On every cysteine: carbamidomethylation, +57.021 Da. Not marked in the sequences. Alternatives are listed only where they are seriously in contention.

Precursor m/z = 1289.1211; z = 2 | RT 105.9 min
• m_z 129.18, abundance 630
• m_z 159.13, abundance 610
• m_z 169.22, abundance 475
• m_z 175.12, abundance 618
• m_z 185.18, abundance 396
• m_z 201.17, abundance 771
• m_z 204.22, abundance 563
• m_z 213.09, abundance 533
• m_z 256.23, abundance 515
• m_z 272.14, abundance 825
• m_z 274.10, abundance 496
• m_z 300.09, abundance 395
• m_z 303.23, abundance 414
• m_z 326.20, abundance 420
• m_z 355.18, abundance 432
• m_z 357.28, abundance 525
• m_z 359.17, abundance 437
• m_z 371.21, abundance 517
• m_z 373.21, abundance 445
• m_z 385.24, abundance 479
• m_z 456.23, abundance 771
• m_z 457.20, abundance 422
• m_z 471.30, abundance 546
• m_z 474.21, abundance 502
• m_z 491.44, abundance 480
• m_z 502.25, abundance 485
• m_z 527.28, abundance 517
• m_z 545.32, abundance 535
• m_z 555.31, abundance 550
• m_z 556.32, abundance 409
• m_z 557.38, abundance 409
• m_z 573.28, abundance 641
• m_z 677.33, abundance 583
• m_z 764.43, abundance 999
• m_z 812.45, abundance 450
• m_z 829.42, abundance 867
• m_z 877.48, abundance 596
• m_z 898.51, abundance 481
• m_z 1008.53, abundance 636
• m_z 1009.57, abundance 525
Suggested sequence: AEASDVANAVLDGADAVMLSGETSVGK
Posterior probability: 99%
Modifications: none
Calculated mass: 2576.2276 Da
Precursor neutral mass: 2576.228 Da
Order not fixed by the main ion series: A1-E2, A7-A9, V10-V17, G21-E22, T23-S24, G26-K27
Labelled peaks: 129.18 = y1-18 | 201.17 = b2 | 204.22 = y2 | 272.14 = b3 | 303.23 = y3 | 359.17 = b4 | 456.23 = b5-18 | 474.21 = b5 | 491.44 = y5 | 555.31 = b6-18 | 573.28 = b6 | 677.33 = y7 | 764.43 = y8 | 829.42 = b9 | 877.48 = y9 | 1008.53 = y10

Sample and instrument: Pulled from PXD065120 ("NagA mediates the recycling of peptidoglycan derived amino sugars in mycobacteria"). Organism(s): Mycolicibacterium smegmatis. Recorded for this sample: material: whole cells; medium: Middlebrook 7H9; time: mid-exponential phase (OD600 0.8); genotype: wild type. Cleaved with trypsin. The instrument in this experiment was Orbitrap Fusion. Fragment masses are of low resolution, good to about 0.5 m/z.